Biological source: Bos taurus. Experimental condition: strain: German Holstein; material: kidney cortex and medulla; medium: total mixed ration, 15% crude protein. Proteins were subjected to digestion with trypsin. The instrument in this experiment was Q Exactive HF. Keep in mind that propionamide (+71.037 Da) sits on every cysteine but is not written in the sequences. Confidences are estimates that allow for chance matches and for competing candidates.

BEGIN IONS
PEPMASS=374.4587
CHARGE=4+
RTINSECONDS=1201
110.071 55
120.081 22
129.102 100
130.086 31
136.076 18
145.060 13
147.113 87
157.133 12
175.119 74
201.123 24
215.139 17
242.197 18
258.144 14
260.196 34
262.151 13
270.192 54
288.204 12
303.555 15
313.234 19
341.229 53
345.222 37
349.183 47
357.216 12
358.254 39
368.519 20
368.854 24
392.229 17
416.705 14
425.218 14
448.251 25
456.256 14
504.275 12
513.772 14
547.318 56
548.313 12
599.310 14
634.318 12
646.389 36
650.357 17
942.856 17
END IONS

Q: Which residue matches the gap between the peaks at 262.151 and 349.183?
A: That is a gap of 87.032, so it matches serine (S) (residue mass 87.032).

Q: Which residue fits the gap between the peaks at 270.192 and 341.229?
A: The observed gap, 71.037, agrees with the residue mass of alanine (A), 71.037.

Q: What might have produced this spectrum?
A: RLAQDGAHVVVSSR
Confidence in the match: firm, 99%

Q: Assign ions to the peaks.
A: 175.119 [y1+] | 547.318 [y5+] | 110.071 [H immonium] | 270.192 [b2+] | 341.229 [b3+] | 349.183 [y3+] | 646.389 [y6+] | 448.251 [y4+] | 313.234 [a3+] | 242.197 [a2+] | 392.229 [y7++] | 425.218 [b8++] | 456.256 [y9++] | 513.772 [y10++] | 416.705 [b8-NH3++] | 262.151 [y2+]

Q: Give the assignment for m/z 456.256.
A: The ion y9++ gives the peak at m/z 456.256; it corresponds to the last 9 residues (GAHVVVSSR), charge 2+.